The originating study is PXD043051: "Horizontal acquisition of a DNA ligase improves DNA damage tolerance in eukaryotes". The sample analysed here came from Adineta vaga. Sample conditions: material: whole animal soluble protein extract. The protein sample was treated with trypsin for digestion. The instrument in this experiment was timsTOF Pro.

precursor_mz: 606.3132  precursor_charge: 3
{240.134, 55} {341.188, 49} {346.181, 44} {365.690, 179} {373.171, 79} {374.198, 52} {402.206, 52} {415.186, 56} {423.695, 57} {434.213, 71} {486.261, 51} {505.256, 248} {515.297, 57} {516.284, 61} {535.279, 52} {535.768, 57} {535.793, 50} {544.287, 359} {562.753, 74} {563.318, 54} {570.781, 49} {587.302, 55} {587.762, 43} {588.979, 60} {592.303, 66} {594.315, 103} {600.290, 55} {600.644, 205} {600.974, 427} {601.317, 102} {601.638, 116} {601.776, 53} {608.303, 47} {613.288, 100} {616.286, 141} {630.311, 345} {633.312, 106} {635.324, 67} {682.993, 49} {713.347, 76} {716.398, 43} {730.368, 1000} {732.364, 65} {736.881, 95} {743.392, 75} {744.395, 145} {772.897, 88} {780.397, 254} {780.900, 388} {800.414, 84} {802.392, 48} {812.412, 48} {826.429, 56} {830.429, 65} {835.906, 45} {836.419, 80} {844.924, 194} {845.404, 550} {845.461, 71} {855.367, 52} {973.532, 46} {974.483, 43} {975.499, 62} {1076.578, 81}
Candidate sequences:
  KESGIDITKDPQAMQR (weak, 50%)
  KESGLDITKDPQAMQR (weak, 50%)
Measured neutral mass: 1815.918 Da
Identified fragments under the best match:
  240.134 b2-H2O
  365.690 y6++
  373.171 int(SGID)
  402.206 b4
  434.213 y3
  505.256 y4
  535.279 b10-H2O++
  535.768 b10-NH3++
  544.287 b10++
  594.315 y10++
  600.644 precursor-NH3+++
  600.974 precursor-NH3+++ iso1
  613.288 b6-NH3
  616.286 y5-NH3
  630.311 b6
  633.312 y5
  713.347 y6-NH3
  730.368 y6
  736.881 y13++
  743.392 b7
  780.397 y14++
  780.900 y14++ iso1
  826.429 b8-H2O
  835.906 y15-H2O++
  836.419 y15-NH3++
  844.924 y15++
  845.404 y7